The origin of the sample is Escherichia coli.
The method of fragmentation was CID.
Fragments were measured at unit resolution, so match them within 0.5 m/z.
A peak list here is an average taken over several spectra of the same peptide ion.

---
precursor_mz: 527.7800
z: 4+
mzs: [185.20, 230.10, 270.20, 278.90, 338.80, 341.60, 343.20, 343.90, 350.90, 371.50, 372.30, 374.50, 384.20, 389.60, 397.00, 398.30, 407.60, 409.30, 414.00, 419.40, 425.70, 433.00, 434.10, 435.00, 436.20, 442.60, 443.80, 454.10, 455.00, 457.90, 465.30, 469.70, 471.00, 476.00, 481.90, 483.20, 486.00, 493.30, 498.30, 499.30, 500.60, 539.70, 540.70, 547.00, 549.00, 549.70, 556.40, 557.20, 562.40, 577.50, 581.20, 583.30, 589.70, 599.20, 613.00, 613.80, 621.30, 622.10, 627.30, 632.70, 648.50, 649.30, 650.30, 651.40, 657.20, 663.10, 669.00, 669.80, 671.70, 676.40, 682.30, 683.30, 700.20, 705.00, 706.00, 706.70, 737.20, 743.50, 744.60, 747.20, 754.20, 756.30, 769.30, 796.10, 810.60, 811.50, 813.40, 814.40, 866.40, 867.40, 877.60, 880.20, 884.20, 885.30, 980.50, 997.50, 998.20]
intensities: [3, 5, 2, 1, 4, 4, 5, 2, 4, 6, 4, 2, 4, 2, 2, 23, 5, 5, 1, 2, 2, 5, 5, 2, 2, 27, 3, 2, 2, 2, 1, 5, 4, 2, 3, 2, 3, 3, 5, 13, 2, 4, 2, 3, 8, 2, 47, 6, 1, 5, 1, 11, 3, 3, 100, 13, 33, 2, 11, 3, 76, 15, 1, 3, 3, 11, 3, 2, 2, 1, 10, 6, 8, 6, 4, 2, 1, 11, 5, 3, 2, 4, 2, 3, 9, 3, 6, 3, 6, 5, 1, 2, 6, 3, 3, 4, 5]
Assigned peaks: y6 at 743.50, y10^2+ at 556.40, y11^2+ at 613.00, y12^2+ at 648.50, y18^3+ at 627.30, b2 at 230.10, b3 at 343.20, b6 at 599.20, b7 at 700.20, b8 at 813.40, b9^2+ at 442.60, b10^2+ at 499.30, b11^2+ at 549.00, y16-H2O^2+ at 810.60, b7-H2O at 682.30, b9-H2O at 866.40, y6 13C at 744.60, b8 13C at 814.40
Proposed peptide: NDLQGATLAIVPGDPDRVEK, probability 99%
Chemical formula: C90H150N26O32
Share of listed intensity explained: 52%
Bonds covered: 9 of 19
From protein: Uridine phosphorylase (udp, P12758)
Protein's organism: Escherichia coli